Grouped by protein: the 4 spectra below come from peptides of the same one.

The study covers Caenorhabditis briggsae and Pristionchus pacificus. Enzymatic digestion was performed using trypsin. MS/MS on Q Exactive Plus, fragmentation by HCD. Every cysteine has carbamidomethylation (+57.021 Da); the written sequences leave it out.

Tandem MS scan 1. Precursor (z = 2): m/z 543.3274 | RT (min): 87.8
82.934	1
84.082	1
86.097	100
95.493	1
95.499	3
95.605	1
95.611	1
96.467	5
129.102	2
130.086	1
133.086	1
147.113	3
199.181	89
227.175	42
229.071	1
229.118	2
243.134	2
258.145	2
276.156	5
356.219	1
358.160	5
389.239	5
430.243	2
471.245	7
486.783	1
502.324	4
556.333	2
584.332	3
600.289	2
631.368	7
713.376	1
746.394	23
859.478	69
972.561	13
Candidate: LLLDELLEK
Estimated probability: 99%
Peak identities:
  84.082 Imm-K-NH3
  86.097 Imm-L/I
  129.102 y1-H2O
  130.086 y1-NH3
  147.113 y1
  199.181 a2
  227.175 b2
  229.118 internal-LD
  243.134 internal-EL
  258.145 y2-H2O
  276.156 y2
  356.219 internal-ELL
  358.160 internal-LDE
  389.239 y3
  430.243 y7++
  471.245 internal-LLDE
  486.783 y8++
  502.324 y4
  556.333 a5
  584.332 b5
  631.368 y5
  746.394 y6
  859.478 y7
  972.561 y8

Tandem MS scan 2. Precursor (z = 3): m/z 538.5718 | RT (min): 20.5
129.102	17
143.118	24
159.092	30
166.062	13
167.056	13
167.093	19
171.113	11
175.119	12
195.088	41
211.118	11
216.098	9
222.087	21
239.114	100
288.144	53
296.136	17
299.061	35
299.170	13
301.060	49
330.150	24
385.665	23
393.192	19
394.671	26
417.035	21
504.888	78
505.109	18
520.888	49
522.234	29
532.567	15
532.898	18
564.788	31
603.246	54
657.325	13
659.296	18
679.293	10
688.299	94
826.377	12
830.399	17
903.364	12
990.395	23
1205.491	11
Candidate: THGISQSDEHESMR
Estimated probability: 99%
Peak identities:
  143.118 internal-GI-CO
  167.093 internal-HG-CO
  171.113 internal-GI
  175.119 y1
  195.088 internal-HG
  211.118 a2
  216.098 internal-SQ
  239.114 b2
  296.136 b3
  330.150 y5++
  385.665 y6-H2O++
  393.192 y3
  394.671 y6++
  504.888 y13+++
  522.234 y4
  532.567 prec-H2O+++
  532.898 prec-NH3+++
  603.246 y10++
  659.296 y5
  679.293 y12-H2O++
  688.299 y12++
  826.377 b8
  903.364 y7
  990.395 y8
  1205.491 y10

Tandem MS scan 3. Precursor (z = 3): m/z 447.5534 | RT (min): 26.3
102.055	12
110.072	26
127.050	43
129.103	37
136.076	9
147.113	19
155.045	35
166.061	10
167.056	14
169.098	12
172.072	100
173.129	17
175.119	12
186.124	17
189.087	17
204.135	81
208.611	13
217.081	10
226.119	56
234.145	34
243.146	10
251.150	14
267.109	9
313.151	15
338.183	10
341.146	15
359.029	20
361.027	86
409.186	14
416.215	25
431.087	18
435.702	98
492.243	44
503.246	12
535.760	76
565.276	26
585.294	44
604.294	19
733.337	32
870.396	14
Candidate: GNVSIHETSPDGK
Estimated probability: 99%
Peak identities:
  102.055 Imm-E
  110.072 Imm-H
  129.103 y1-H2O
  147.113 y1
  155.045 b2-NH3
  172.072 b2
  186.124 y2-H2O
  189.087 internal-TS
  204.135 y2
  208.611 y4++
  243.146 a3
  251.150 internal-IH
  267.109 internal-HE
  338.183 internal-SIH
  341.146 b4-NH3
  416.215 y4
  435.702 y8++
  492.243 y9++
  503.246 y5
  535.760 y10++
  585.294 y11++
  604.294 y6
  733.337 y7
  870.396 y8

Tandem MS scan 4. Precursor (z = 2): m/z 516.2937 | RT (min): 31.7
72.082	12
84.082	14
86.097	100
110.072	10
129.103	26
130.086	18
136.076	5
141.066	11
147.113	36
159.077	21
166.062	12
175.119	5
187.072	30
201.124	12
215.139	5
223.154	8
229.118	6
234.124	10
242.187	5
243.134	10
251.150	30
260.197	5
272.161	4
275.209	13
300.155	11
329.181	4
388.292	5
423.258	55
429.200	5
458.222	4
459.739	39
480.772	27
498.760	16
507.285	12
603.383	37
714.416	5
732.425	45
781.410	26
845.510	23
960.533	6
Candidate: ADLESQIKK
Estimated probability: 90%
Peak identities:
  84.082 Imm-K-NH3
  86.097 Imm-L/I
  129.103 y1-H2O
  130.086 y1-NH3
  147.113 y1
  159.077 a2
  187.072 b2
  201.124 internal-DL-CO
  215.139 internal-LE-CO
  229.118 internal-DL
  242.187 internal-IK
  243.134 internal-LE
  272.161 a3
  275.209 y2
  300.155 b3
  329.181 internal-SQI
  388.292 y3
  423.258 y7++
  429.200 b4
  458.222 internal-LESQ
  480.772 y8++
  507.285 prec-H2O++
  603.383 y5
  714.416 y6-H2O
  732.425 y6
  845.510 y7
  960.533 y8

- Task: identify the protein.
  Ifa-1 (WBGene00093410, A0A2A6D1W1, Pristionchus pacificus).